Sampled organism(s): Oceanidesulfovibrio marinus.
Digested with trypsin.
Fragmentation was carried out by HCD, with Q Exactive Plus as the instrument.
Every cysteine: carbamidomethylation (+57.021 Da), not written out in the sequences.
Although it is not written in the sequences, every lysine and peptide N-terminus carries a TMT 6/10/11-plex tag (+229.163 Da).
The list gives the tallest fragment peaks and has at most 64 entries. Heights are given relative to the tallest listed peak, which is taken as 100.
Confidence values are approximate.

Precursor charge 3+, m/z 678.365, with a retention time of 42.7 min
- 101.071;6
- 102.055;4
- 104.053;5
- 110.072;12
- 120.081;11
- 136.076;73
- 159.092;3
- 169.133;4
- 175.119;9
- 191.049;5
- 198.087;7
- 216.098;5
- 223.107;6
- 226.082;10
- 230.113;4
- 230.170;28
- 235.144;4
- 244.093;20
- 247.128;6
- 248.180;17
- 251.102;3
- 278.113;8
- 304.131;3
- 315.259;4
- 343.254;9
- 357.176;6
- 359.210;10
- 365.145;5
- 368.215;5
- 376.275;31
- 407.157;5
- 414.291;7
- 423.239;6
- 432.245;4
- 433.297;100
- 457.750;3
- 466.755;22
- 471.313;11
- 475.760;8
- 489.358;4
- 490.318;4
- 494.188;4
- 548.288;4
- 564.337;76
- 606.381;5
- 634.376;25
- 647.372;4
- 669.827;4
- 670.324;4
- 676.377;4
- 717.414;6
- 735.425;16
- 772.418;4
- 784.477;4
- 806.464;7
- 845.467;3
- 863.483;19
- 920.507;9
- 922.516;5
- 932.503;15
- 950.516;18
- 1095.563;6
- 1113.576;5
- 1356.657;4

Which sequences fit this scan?
IAGYTQSYNELMGK
Match probability: 99%

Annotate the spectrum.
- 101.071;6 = imm Q
- 102.055;4 = imm E
- 104.053;5 = imm M
- 110.072;12 = n/a
- 120.081;11 = n/a
- 136.076;73 = imm Y
- 159.092;3 = n/a
- 169.133;4 = n/a
- 175.119;9 = n/a
- 191.049;5 = n/a
- 198.087;7 = internal QS-H2O
- 216.098;5 = internal QS
- 223.107;6 = internal SY-CO
- 226.082;10 = internal NE-H2O
- 230.113;4 = internal TQ
- 230.170;28 = intact tag
- 235.144;4 = n/a
- 244.093;20 = internal NE
- 247.128;6 = n/a
- 248.180;17 = n/a
- 251.102;3 = internal SY
- 278.113;8 = internal YN
- 304.131;3 = n/a
- 315.259;4 = a(1)
- 343.254;9 = b(1)
- 357.176;6 = internal NEL
- 359.210;10 = n/a
- 365.145;5 = internal SYN
- 368.215;5 = n/a
- 376.275;31 = y(1)
- 407.157;5 = internal YNE
- 414.291;7 = b(2)
- 423.239;6 = n/a
- 432.245;4 = n/a
- 433.297;100 = y(2)
- 457.750;3 = n/a
- 466.755;22 = n/a
- 471.313;11 = b(3)
- 475.760;8 = n/a
- 489.358;4 = n/a
- 490.318;4 = n/a
- 494.188;4 = internal SYNE
- 548.288;4 = n/a
- 564.337;76 = y(3)
- 606.381;5 = a(4)
- 634.376;25 = b(4)
- 647.372;4 = n/a
- 669.827;4 = n/a
- 670.324;4 = n/a
- 676.377;4 = n/a
- 717.414;6 = b(5)-H2O
- 735.425;16 = b(5)
- 772.418;4 = n/a
- 784.477;4 = n/a
- 806.464;7 = y(5)
- 845.467;3 = b(6)-H2O
- 863.483;19 = b(6)
- 920.507;9 = y(6)
- 922.516;5 = a(7)
- 932.503;15 = b(7)-H2O
- 950.516;18 = b(7)
- 1095.563;6 = b(8)-H2O
- 1113.576;5 = b(8)
- 1356.657;4 = b(10)

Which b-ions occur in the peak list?
b1, b2, b3, b4, b5, b6, b7, b8 and b10.

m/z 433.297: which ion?
m/z 433.297 is identified as y(2), representing the last 2 residues (GK), charge 1+.

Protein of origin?
HU family DNA-binding protein (DQK91_09315, A0A6P1ZGJ5), residues 134 to 147.

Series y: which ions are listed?
y1, y2, y3, y5 and y6.